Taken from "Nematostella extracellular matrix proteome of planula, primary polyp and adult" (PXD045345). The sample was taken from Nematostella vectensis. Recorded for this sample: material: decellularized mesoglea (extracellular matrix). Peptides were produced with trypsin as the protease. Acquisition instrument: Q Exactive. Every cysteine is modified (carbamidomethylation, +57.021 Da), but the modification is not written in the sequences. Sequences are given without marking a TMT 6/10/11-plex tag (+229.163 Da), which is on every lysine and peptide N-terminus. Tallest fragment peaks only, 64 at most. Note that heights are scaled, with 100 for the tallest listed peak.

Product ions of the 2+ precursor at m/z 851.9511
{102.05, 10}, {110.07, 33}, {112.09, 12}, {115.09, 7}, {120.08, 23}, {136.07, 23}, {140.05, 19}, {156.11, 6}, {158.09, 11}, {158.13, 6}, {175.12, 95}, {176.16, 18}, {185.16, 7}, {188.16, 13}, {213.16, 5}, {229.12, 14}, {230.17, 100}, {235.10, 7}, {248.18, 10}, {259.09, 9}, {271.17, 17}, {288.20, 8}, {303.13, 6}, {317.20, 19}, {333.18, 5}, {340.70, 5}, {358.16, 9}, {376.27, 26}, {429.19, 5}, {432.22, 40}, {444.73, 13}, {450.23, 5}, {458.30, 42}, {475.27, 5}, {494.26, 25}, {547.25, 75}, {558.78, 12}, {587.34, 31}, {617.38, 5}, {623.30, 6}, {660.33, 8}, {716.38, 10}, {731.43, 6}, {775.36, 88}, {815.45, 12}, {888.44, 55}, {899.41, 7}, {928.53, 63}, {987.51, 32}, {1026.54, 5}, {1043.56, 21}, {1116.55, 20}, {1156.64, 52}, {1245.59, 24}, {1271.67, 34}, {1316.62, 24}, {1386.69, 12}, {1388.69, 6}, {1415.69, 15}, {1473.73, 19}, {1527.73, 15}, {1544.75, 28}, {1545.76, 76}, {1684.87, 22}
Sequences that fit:
* SDDIDIVEEAVIR (high, 99%)
Modifications: only the fixed ones
Calculated mass: 1701.8988 Da
Precursor mass error: -6.5 ppm
Share of listed intensity explained: 68%
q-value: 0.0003
Species: Nematostella vectensis
Precursor neutral mass: 1701.888 Da
Annotation: 102.05 = imm(E) | 112.09 = imm(R-17) | 158.09 = y1-17 | 175.12 = y1 | 185.16 = IV-28 internal | 213.16 = IV internal | 229.12 = DI internal | 230.17 = cleaved tag | 259.09 = EE internal | 271.17 = y2-17 | 288.20 = y2 | 317.20 = b1 | 358.16 = VEE internal | 429.19 = VEEA internal | 432.22 = b2 | 458.30 = y4 | 547.25 = b3 | 587.34 = y5 | 660.33 = b4 | 716.38 = y6 | 775.36 = b5 | 815.45 = y7 | 888.44 = b6 | 928.53 = y8 | 987.51 = b7 | 1026.54 = y9-17 | 1043.56 = y9 | 1116.55 = b8 | 1156.64 = y10 | 1245.59 = b9 | 1271.67 = y11 | 1316.62 = b10 | 1386.69 = y12 | 1415.69 = b11